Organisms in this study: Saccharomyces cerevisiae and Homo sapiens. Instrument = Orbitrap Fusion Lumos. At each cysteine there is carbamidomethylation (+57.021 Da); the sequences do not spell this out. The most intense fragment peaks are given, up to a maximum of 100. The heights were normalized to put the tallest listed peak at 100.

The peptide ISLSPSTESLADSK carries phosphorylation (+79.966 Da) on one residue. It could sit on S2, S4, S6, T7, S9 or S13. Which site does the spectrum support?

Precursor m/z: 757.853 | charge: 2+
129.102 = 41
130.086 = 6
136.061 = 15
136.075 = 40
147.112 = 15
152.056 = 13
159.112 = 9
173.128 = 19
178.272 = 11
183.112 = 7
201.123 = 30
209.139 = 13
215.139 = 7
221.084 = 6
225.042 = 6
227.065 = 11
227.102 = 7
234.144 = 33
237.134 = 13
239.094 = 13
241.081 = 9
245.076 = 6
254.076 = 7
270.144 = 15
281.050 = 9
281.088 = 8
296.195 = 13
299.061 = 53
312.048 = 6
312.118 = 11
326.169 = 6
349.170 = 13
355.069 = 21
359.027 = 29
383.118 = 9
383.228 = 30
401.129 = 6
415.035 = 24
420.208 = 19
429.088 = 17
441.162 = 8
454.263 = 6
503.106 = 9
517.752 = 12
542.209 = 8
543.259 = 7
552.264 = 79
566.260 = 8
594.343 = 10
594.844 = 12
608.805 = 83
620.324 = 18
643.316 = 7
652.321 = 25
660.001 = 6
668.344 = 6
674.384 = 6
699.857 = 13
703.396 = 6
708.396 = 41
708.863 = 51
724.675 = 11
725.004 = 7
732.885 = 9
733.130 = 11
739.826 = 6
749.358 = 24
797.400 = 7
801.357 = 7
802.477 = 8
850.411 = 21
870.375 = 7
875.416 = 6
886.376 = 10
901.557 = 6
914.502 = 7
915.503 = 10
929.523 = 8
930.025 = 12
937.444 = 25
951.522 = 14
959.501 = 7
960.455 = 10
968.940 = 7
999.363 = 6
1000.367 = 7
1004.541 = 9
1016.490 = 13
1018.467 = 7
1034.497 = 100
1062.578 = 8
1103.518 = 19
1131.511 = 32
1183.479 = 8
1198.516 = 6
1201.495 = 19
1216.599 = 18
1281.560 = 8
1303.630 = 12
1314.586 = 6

The residue carrying it is S4: ISLS[+79.9663]PSTESLADSK. b2 at 201.123, y11 at 1201.495 and y12 at 1314.586 will fit S4 but will not fit S2. Modification at S4 explains y10^2 at 517.752, y9 at 937.444 and y10 at 1034.497; modification at S6 does not. There is a fit between y8 at 850.411, y9 at 937.444 and y10 at 1034.497 and S4, and none between y8 at 850.411, y9 at 937.444 and y10 at 1034.497 and T7.

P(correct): 99%
Identified fragments:
- 129.10: y1-H2O
- 130.09: y1-NH3
- 147.11: y1
- 173.13: a2
- 183.11: b2-H2O
- 201.12: b2
- 234.14: y2
- 281.09: int LS[+79.9663]
- 296.20: b3-H2O
- 349.17: y3
- 383.23: b4-H3PO4
- 420.21: y4
- 517.75: y10^2
- 552.26: y11-H3PO4^2
- 608.81: y12-H3PO4^2
- 620.32: y6
- 652.32: y13-H3PO4^2
- 708.86: precursor-H3PO4^2
- 749.36: y7
- 797.40: b8-H3PO4
- 850.41: y8
- 937.44: y9
- 1016.49: y10-H2O
- 1034.50: y10
- 1103.52: y11-H3PO4
- 1183.48: y11-H2O
- 1201.50: y11
- 1216.60: y12-H3PO4
- 1281.56: b12
- 1303.63: y13-H3PO4
- 1314.59: y12